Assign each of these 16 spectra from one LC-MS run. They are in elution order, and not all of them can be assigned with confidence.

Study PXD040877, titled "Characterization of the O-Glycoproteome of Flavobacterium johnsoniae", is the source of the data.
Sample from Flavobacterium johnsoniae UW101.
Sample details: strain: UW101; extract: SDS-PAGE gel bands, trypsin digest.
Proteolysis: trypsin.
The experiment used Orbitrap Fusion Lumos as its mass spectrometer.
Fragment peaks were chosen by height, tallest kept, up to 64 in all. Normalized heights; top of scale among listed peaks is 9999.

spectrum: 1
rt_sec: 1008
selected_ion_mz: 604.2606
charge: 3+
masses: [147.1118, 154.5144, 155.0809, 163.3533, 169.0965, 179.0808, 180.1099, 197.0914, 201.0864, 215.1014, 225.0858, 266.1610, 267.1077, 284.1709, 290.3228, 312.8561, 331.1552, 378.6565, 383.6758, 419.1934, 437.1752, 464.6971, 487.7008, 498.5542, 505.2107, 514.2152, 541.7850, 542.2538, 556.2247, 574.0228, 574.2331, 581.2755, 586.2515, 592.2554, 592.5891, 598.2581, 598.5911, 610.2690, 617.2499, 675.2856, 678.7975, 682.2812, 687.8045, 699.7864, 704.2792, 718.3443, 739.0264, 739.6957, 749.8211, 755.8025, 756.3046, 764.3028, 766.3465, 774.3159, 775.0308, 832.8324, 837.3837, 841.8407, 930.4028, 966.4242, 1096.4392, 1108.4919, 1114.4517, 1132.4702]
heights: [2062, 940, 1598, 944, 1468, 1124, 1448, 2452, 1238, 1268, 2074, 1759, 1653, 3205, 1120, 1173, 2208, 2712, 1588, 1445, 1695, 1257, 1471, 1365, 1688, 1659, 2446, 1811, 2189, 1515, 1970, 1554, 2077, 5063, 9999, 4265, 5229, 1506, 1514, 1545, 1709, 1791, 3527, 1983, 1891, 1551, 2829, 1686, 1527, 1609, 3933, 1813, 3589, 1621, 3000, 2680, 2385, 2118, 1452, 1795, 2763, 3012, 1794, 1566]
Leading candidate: [+42.0106]-EAGHHEAAEASHEEHK
Match probability: 85%
Alternative assignments: another sequence or form [15%]
Mods: acetylation on the N-terminus
Matched intensity: 54%
Order taken from the database: E1-H4
Assigned peaks:
  147.1118 y1
  201.0864 int(EA)
  215.1014 a2
  225.0858 b2-H2O
  266.1610 y2-H2O
  267.1077 int(HE)
  284.1709 y2
  331.1552 y5-H2O²⁺
  378.6565 b7-H2O²⁺
  383.6758 y6²⁺
  419.1934 y7²⁺
  437.1752 b4
  487.7008 b9²⁺
  514.2152 b10-H2O²⁺
  542.2538 y4
  556.2247 b5-H2O
  574.2331 b5
  598.2581 prec-H2O³⁺
  598.5911 prec-NH3³⁺
  610.2690 y11-H2O²⁺
  678.7975 y12-H2O²⁺
  687.8045 y12²⁺
  699.7864 b13²⁺
  756.3046 b7-H2O
  764.3028 b14²⁺
  766.3465 y6
  774.3159 b7
  832.8324 b15²⁺
  837.3837 y7
  966.4242 y8
  1108.4919 y10
  1114.4517 b11-H2O
  1132.4702 b11

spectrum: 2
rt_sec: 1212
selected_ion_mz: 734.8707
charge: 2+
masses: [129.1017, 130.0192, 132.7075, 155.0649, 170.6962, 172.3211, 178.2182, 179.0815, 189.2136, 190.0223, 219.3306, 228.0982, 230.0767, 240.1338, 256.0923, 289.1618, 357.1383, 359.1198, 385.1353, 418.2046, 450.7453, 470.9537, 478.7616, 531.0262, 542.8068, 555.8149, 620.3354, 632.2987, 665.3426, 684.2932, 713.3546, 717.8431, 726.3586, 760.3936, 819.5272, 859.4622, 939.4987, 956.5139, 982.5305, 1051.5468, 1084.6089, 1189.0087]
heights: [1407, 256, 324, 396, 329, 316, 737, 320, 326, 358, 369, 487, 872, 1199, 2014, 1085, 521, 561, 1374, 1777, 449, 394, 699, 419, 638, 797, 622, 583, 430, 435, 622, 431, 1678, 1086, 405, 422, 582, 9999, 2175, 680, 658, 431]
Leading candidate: [+26.0157]-NDEKPVKVDENR
Match probability: 80%
Alternative assignments: another sequence or form [20%]
Assigned peaks:
  228.0982 a2
  256.0923 b2
  289.1618 y2
  357.1383 a3
  359.1198 int(DEN)
  385.1353 b3
  418.2046 y3
  478.7616 y8²⁺
  542.8068 y9²⁺
  632.2987 y5
  726.3586 prec-NH3²⁺
  760.3936 y6
  859.4622 y7
  956.5139 y8
  1051.5468 b9
  1084.6089 y9

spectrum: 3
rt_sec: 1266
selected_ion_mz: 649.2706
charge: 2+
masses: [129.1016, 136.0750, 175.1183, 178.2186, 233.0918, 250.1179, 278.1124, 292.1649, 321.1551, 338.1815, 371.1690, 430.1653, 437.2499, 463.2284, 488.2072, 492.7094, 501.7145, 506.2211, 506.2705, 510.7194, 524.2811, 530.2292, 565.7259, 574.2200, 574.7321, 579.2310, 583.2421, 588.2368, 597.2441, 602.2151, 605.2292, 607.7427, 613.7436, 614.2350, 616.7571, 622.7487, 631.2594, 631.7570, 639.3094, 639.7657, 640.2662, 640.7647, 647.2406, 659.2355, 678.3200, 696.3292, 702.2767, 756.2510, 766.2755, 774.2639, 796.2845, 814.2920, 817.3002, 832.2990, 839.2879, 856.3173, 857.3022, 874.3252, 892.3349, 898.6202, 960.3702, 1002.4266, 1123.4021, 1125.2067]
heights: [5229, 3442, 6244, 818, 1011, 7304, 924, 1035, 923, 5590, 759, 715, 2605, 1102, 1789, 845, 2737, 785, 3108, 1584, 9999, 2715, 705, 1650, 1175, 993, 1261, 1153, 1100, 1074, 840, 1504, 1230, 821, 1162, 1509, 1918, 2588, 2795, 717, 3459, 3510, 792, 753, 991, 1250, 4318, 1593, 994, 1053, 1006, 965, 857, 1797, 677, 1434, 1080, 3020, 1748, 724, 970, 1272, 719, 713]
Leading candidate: NYKGDGDSVYR with an aluminium ion in place of three protons (+23.958 Da); the site is not settled
Match probability: 90%
Assigned peaks:
  136.0750 imm(Y)
  175.1183 y1
  250.1179 a2
  278.1124 b2
  292.1649 int(YK)
  321.1551 y2-NH3
  338.1815 y2
  437.2499 y3
  463.2284 b4
  501.7145 y9-H2O²⁺
  506.2705 y4-H2O
  510.7194 y9²⁺
  524.2811 y4
  574.2200 a5
  583.2421 y10-H2O²⁺
  602.2151 b5
  639.3094 y5
  640.2662 prec-H2O²⁺
  640.7647 prec-NH3²⁺
  659.2355 b6
  678.3200 y6-H2O
  696.3292 y6
  756.2510 b7-H2O
  774.2639 b7
  817.3002 y7-H2O
  874.3252 y8-H2O
  892.3349 y8
  960.3702 b9
  1002.4266 y9-H2O

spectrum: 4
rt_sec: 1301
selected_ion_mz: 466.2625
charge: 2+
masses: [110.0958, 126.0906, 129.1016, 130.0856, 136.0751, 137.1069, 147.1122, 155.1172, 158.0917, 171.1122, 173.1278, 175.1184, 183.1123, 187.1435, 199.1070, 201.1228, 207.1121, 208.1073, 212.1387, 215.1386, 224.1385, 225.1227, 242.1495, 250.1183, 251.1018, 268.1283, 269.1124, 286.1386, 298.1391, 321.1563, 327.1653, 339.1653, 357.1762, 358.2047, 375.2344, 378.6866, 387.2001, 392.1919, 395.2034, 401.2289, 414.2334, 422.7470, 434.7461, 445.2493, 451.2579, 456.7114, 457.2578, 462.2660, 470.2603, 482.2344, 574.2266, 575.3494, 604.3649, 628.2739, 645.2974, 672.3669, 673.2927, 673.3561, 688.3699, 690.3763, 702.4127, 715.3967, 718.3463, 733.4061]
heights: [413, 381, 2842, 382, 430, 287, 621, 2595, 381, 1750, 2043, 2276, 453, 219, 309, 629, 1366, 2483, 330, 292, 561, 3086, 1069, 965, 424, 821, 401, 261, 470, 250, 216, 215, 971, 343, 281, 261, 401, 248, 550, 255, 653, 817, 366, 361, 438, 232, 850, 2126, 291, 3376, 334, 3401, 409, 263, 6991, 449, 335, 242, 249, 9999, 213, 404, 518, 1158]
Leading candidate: [+26.0157]-SKDLSTVR
Match probability: 55%
Alternative assignments: another sequence or form [45%]
Assigned peaks:
  158.0917 y1-NH3
  173.1278 int(LS-CO)
  175.1184 y1
  183.1123 int(LS-H2O)
  201.1228 int(LS)
  224.1385 b2-H2O
  225.1227 b2-NH3
  242.1495 b2
  321.1563 b6-NH3²⁺
  339.1653 b3-H2O
  357.1762 b3
  358.2047 y3-NH3
  375.2344 y3
  401.2289 y7-NH3²⁺
  457.2578 prec-H2O²⁺
  462.2660 y4
  470.2603 b4
  575.3494 y5
  672.3669 y6-H2O
  673.3561 y6-NH3
  690.3763 y6

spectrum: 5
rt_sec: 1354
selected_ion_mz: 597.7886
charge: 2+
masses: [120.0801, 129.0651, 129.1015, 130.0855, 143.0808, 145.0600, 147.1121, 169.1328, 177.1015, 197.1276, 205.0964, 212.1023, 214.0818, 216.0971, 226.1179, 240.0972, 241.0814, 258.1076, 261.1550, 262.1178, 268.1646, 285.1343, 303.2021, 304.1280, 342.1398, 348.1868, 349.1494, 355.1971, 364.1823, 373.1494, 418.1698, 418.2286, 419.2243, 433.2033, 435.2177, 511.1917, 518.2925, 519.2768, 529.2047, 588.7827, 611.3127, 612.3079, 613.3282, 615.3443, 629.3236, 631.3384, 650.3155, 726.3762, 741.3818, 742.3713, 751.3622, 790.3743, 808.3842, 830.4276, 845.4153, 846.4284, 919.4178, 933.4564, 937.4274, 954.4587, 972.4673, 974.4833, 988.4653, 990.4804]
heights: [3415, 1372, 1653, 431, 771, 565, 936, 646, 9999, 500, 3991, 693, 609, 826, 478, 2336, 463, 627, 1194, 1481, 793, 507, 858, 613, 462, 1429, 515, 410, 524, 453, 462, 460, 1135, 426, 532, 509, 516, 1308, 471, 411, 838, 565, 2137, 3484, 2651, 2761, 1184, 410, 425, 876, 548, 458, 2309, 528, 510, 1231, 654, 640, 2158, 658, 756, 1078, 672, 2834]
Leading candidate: GFGSSQP[+15.9949]VASNK
Match probability: 75%
Alternative assignments: another sequence or form [25%]
Assigned peaks:
  120.0801 imm(F)
  129.1015 y1-H2O
  130.0855 y1-NH3
  145.0600 int(GS)
  147.1121 y1
  177.1015 a2
  205.0964 b2
  216.0971 int(SQ)
  261.1550 y2
  262.1178 b3
  348.1868 y3
  349.1494 b4
  418.1698 b5-H2O
  419.2243 y4
  518.2925 y5
  588.7827 prec-H2O²⁺
  613.3282 y6-H2O
  631.3384 y6
  741.3818 y7-H2O
  742.3713 y7-NH3
  846.4284 y8
  933.4564 y9
  972.4673 y10-H2O
  990.4804 y10

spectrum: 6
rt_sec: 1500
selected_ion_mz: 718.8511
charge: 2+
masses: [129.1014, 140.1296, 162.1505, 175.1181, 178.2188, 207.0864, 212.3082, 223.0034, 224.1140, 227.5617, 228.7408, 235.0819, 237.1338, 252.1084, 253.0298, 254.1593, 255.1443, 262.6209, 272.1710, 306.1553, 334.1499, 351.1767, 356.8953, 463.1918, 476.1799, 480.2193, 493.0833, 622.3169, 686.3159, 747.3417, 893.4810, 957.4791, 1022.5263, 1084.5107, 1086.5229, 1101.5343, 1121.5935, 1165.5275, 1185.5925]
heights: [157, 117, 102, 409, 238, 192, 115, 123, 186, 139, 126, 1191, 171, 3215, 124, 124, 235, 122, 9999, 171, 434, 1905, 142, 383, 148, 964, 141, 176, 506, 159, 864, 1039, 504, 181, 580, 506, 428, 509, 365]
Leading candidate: NHVQ[+0.9840]PIGM[+15.9949]GVDPR
Match probability: 99%
Mods: deamidation on Q4 and oxidation on M8
Matched intensity: 89%
Order taken from the database: N1-H2, P5-I6, G7-D11
Assigned peaks:
  175.1181 y1
  224.1140 a2
  235.0819 b2-NH3
  237.1338 int(HV)
  252.1084 b2
  254.1593 y2-H2O
  255.1443 y2-NH3
  272.1710 y2
  334.1499 b3-NH3
  351.1767 b3
  463.1918 b4-NH3
  480.2193 b4
  747.3417 y7
  893.4810 y9-CH4SO
  957.4791 y9
  1022.5263 y10-CH4SO
  1086.5229 y10
  1101.5343 b11-CH4SO
  1121.5935 y11-CH4SO
  1165.5275 b11
  1185.5925 y11

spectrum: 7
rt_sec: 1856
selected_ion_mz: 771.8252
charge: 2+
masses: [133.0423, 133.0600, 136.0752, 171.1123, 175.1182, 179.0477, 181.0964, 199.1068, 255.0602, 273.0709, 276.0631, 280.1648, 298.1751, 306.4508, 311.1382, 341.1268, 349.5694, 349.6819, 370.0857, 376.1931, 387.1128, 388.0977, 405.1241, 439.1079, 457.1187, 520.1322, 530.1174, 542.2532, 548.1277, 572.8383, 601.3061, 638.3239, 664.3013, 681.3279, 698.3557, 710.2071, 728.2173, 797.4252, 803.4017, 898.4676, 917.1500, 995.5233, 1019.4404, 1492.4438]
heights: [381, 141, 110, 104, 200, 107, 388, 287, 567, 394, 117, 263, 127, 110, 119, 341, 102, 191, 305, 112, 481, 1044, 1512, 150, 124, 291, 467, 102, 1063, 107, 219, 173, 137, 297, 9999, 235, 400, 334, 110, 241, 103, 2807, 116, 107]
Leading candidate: [+42.0106]-DDDC[+57.0215]PTVPGPASNR
Match probability: 80%
Alternative assignments: another sequence or form [20%]
Assigned peaks:
  133.0423 imm(C(cam))
  171.1123 int(PT-CO)
  175.1182 y1
  181.0964 int(PT-H2O)
  199.1068 int(PT)
  255.0602 b2-H2O
  273.0709 b2
  276.0631 int(DC[+57.0215])
  280.1648 int(PTV-H2O)
  298.1751 int(PTV)
  349.6819 y7²⁺
  370.0857 b3-H2O
  376.1931 y3
  388.0977 b3
  520.1322 a4
  530.1174 b4-H2O
  548.1277 b4
  601.3061 y6
  681.3279 y7-NH3
  698.3557 y7
  728.2173 b6-H2O
  797.4252 y8
  898.4676 y9
  995.5233 y10

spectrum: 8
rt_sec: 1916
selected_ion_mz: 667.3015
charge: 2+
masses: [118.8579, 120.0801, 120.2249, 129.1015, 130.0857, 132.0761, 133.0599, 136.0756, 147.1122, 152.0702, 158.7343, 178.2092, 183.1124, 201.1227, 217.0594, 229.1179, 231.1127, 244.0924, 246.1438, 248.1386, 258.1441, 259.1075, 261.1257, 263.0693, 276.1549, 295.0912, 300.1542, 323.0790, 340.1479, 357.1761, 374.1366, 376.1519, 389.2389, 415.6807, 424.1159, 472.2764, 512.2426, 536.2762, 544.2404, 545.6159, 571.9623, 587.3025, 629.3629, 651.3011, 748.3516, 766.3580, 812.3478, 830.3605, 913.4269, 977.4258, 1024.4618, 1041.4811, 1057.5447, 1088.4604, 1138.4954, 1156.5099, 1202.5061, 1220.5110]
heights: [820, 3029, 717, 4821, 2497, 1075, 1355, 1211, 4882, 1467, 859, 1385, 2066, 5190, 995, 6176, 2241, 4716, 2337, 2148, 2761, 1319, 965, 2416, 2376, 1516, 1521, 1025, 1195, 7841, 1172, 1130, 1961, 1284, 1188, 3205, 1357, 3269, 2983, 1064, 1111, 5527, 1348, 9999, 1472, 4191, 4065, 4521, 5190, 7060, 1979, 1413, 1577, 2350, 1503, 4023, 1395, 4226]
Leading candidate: IDQFYDM[+31.9898]IEK
Match probability: 85%
Alternative assignments: another sequence or form [15%]
Mods: dioxidation on M7
Matched intensity: 50%
Order taken from the database: Y5-M7
Assigned peaks:
  120.0801 imm(F)
  129.1015 y1-H2O
  130.0857 y1-NH3
  136.0756 imm(Y)
  147.1122 y1
  201.1227 a2
  229.1179 b2
  244.0924 int(DQ)
  258.1441 y2-H2O
  276.1549 y2
  340.1479 b3-NH3
  357.1761 b3
  389.2389 y3
  415.6807 y6²⁺
  544.2404 y8-H2O²⁺
  812.3478 y6-H2O
  830.3605 y6
  977.4258 y7
  1088.4604 y8-NH3
  1202.5061 y9-H2O
  1220.5110 y9

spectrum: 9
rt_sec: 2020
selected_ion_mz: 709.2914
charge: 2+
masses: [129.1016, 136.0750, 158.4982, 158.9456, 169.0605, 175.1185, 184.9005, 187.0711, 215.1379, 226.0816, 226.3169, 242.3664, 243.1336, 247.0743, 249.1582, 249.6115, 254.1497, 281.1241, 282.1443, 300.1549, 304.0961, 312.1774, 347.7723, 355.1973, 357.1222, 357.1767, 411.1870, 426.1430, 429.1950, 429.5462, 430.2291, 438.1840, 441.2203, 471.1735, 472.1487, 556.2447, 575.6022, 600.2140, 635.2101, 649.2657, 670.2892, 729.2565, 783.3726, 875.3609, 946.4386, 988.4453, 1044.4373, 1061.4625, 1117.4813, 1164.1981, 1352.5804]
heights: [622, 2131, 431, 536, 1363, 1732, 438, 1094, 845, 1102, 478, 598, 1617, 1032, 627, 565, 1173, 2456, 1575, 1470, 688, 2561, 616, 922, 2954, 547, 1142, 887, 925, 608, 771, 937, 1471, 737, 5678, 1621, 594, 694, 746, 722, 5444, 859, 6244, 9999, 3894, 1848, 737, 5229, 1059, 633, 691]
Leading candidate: AN[-17.0265]GMDYLNDEHR
Match probability: 75%
Alternative assignments: another sequence or form [25%]
Assigned peaks:
  136.0750 imm(Y)
  169.0605 b2
  175.1185 y1
  226.0816 b3
  247.0743 int(MD)
  304.0961 int(GMD)
  312.1774 y2
  357.1222 b4
  441.2203 y3
  472.1487 b5
  556.2447 y4
  635.2101 b6
  670.2892 y5
  783.3726 y6
  946.4386 y7
  1044.4373 y8-NH3
  1061.4625 y8

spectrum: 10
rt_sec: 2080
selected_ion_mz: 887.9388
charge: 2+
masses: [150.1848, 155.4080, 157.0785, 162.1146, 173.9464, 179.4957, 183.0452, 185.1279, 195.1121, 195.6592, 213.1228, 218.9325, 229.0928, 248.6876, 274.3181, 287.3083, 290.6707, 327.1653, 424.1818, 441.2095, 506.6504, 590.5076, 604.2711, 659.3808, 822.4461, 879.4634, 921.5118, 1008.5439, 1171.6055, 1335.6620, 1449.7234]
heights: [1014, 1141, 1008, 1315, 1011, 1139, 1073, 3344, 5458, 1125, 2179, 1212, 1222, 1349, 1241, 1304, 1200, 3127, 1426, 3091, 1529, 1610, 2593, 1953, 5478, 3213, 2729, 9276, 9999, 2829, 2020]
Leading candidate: [+42.0106]-VANNYYSVYVQKER
Match probability: 85%
Alternative assignments: another sequence or form [15%]
Mods: acetylation on the N-terminus
Matched intensity: 66%
Order taken from the database: V1-A2, V10-R14
Assigned peaks:
  185.1279 a2
  195.1121 b2-H2O
  213.1228 b2
  229.0928 int(NN)
  327.1653 b3
  424.1818 b4-NH3
  441.2095 b4
  604.2711 b5
  659.3808 y5
  822.4461 y6
  921.5118 y7
  1008.5439 y8
  1171.6055 y9

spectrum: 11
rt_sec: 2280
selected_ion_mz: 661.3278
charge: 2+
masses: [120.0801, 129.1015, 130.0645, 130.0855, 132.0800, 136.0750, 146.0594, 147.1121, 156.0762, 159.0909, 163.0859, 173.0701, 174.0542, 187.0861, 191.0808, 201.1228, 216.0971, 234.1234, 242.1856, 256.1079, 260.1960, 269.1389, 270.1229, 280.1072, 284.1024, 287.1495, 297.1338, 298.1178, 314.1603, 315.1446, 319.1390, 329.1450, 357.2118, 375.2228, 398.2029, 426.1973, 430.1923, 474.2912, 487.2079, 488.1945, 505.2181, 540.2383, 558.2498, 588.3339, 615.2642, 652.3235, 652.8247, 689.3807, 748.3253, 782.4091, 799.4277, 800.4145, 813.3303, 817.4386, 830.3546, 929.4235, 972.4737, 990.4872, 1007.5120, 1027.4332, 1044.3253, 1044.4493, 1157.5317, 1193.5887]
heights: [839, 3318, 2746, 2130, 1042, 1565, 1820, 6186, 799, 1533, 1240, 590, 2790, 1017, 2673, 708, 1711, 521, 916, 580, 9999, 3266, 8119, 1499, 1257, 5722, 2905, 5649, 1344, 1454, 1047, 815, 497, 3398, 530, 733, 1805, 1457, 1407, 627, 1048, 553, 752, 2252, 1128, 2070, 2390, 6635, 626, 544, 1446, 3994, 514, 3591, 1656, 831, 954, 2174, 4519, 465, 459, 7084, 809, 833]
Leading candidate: QWW[+3.9949]QTNVDIK
Match probability: 90%
Mods: oxidation to kynurenine on W3
Matched intensity: 70%
Order taken from the database: none
Assigned peaks:
  129.1015 y1-H2O
  130.0855 y1-NH3
  147.1121 y1
  159.0909 imm(W)
  216.0971 int(TN)
  242.1856 y2-H2O
  260.1960 y2
  287.1495 a2
  297.1338 b2-H2O
  298.1178 b2-NH3
  315.1446 b2
  319.1390 int(W[+3.9949]Q)
  329.1450 int(NVD)
  357.2118 y3-H2O
  375.2228 y3
  430.1923 int(TNVD)
  474.2912 y4
  487.2079 b3-H2O
  488.1945 b3-NH3
  505.2181 b3
  588.3339 y5
  615.2642 b4-H2O
  652.3235 prec-H2O²⁺
  652.8247 prec-H2O²⁺+i
  689.3807 y6
  799.4277 y7-H2O
  800.4145 y7-NH3
  817.4386 y7
  830.3546 b6-H2O
  929.4235 b7-H2O
  990.4872 y8-NH3
  1007.5120 y8
  1044.4493 b8-H2O
  1157.5317 b9-H2O
  1193.5887 y9

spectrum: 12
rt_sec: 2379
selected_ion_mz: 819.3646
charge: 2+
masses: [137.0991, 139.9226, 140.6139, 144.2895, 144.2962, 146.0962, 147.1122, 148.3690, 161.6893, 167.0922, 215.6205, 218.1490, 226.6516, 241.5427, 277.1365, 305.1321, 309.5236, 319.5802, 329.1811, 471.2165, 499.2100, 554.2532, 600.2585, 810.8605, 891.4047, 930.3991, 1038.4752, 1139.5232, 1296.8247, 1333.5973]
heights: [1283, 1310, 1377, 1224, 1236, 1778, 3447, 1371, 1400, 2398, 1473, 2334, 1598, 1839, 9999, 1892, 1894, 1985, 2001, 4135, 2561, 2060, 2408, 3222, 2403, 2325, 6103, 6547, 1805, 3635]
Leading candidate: [+26.0157]-FMGHTFAETQDEAK
Match probability: 35%
Alternative assignments: another sequence or form [65%]
Assigned peaks:
  146.0962 a1
  147.1122 y1
  218.1490 y2
  277.1365 a2
  305.1321 b2
  329.1811 y3-H2O
  471.2165 a4
  499.2100 b4
  600.2585 b5
  810.8605 prec-NH3²⁺
  891.4047 y8
  1038.4752 y9
  1139.5232 y10
  1333.5973 y12

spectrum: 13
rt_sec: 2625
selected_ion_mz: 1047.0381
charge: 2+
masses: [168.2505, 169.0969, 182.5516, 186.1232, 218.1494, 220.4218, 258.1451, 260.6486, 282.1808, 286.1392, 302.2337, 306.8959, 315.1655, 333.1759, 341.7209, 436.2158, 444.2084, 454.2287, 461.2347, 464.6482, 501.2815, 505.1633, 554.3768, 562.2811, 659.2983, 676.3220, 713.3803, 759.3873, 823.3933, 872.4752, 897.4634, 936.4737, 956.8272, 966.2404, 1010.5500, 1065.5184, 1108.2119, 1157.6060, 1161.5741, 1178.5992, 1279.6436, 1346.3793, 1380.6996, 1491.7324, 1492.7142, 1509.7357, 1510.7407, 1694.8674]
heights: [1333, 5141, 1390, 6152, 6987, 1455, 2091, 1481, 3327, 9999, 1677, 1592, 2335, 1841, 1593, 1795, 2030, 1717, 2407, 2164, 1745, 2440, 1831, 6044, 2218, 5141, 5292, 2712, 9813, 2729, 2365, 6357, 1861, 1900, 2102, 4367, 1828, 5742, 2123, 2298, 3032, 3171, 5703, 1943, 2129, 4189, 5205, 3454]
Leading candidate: GDIIK[+57.0215]ETTLEIFNTQDAK
Match probability: 90%
Mods: carbamidomethylation on K5
Matched intensity: 68%
Order taken from the database: G1-I3, A17-K18
Assigned peaks:
  218.1494 y2
  258.1451 a3
  286.1392 b3
  315.1655 y3-H2O
  333.1759 y3
  444.2084 y4-NH3
  461.2347 y4
  562.2811 y5
  659.2983 y6-NH3
  676.3220 y6
  713.3803 b6
  823.3933 y7
  897.4634 b8-H2O
  936.4737 y8
  1010.5500 b9-H2O
  1065.5184 y9
  1157.6060 b10
  1161.5741 y10-NH3
  1178.5992 y10
  1279.6436 y11
  1380.6996 y12
  1491.7324 y13-H2O
  1492.7142 y13-NH3
  1509.7357 y13
  1510.7407 y13+i
  1694.8674 y14

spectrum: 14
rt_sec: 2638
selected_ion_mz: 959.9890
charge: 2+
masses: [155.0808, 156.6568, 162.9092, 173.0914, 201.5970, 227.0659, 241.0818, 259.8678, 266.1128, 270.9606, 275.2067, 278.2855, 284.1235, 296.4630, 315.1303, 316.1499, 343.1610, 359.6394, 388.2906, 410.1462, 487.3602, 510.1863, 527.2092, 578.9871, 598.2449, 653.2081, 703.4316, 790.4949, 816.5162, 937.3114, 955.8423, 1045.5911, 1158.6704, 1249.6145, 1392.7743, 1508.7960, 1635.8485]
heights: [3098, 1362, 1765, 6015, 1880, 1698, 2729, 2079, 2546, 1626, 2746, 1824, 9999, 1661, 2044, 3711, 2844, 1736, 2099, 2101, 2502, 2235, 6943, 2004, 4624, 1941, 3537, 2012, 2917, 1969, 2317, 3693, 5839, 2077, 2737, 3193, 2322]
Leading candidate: [+26.0157]-EQQDAYINDISEVIKK
Match probability: 90%
Mods: an acetaldehyde adduct on the N-terminus
Matched intensity: 58%
Order taken from the database: E1-Q2, Q3-D4, N8-D9, S11-E12
Assigned peaks:
  266.1128 b2-H2O
  275.2067 y2
  284.1235 b2
  315.1303 int(QDA)
  316.1499 int(DIS)
  343.1610 int(IND)
  388.2906 y3
  487.3602 y4
  510.1863 b4-NH3
  527.2092 b4
  598.2449 b5
  703.4316 y6
  816.5162 y7
  1045.5911 y9
  1158.6704 y10
  1392.7743 y12
  1635.8485 y14

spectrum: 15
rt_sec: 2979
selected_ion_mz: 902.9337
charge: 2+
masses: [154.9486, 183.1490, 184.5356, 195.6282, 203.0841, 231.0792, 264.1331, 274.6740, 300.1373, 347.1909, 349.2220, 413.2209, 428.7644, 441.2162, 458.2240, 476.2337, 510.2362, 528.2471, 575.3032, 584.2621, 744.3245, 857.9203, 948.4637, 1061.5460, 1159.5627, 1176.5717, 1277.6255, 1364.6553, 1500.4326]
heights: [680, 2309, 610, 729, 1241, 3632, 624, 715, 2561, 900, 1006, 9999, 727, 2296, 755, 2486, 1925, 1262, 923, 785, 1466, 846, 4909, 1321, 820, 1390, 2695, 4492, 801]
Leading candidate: [+26.0157]-M[+15.9949]GPISTDLPEFVEAEK
Match probability: 85%
Alternative assignments: another sequence or form [15%]
Mods: an acetaldehyde adduct on the N-terminus and oxidation on M1
Matched intensity: 83%
Order taken from the database: M1-G2, P3-I4, P9-F11, A14-K16
Assigned peaks:
  203.0841 a2
  231.0792 b2
  264.1331 b3-CH4SO
  300.1373 a3
  347.1909 y3
  413.2209 a4
  441.2162 b4
  458.2240 y4-H2O
  476.2337 y4
  510.2362 b5-H2O
  528.2471 b5
  575.3032 y5
  744.3245 b7
  948.4637 y8
  1061.5460 y9
  1159.5627 y10-NH3
  1176.5717 y10
  1277.6255 y11
  1364.6553 y12

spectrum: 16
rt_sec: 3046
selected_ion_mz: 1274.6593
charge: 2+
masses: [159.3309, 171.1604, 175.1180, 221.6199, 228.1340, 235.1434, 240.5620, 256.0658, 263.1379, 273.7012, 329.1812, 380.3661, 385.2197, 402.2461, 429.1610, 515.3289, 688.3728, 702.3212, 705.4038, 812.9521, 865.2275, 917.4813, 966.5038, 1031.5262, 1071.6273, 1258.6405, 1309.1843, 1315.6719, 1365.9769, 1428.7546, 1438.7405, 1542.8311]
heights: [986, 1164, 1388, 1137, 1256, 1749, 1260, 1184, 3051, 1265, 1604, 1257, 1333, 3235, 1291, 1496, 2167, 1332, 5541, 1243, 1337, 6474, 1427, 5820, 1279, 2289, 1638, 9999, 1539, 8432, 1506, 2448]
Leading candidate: YVINTSTNNIIGNINPDW[+3.9949]IGGIR
Match probability: 40%
Alternative assignments: another sequence or form [60%]
Assigned peaks:
  175.1180 y1
  228.1340 int(IN)
  235.1434 a2
  263.1379 b2
  329.1812 int(INT)
  385.2197 y4-NH3
  402.2461 y4
  515.3289 y5
  688.3728 y6-NH3
  705.4038 y6
  917.4813 y8
  1031.5262 y9
  1258.6405 y11
  1315.6719 y12
  1428.7546 y13